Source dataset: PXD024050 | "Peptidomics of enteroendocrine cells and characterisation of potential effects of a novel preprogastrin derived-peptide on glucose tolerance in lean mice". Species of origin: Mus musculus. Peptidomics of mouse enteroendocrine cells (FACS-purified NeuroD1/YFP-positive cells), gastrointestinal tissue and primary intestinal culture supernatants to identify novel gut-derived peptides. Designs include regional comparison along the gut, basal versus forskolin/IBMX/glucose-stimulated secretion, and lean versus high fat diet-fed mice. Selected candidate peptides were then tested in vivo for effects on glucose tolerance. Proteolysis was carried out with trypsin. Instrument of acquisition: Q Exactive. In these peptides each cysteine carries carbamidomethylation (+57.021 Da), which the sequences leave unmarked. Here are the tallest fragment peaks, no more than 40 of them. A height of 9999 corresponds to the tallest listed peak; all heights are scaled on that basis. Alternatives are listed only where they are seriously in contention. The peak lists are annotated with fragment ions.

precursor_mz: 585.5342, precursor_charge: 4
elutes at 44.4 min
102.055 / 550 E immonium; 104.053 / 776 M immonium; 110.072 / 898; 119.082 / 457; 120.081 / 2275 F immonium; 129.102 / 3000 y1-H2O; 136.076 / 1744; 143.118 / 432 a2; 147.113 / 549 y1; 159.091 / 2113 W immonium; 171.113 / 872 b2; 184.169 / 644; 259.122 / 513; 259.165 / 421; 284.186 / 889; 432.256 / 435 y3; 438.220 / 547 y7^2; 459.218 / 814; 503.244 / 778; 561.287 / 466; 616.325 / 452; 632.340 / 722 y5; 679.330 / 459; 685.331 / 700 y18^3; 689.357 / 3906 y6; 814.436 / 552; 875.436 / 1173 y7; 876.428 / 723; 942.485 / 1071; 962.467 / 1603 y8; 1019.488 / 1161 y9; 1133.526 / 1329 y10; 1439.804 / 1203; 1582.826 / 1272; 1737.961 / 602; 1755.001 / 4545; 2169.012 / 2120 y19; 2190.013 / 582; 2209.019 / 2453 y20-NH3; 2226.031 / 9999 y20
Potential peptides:
1) IGDSVVRNSFMNGSWGAEERK (99%)
Modifications: none
Monoisotopic mass: 2338.1124 Da
Mass error: -2.0 ppm
Intensity explained: 66%
Backbone bonds with an ion: 11 of 20
Source protein: Galectin-4 (Lgals4, Q8K419)
Organism: Mus musculus
Measured neutral mass: 2338.108 Da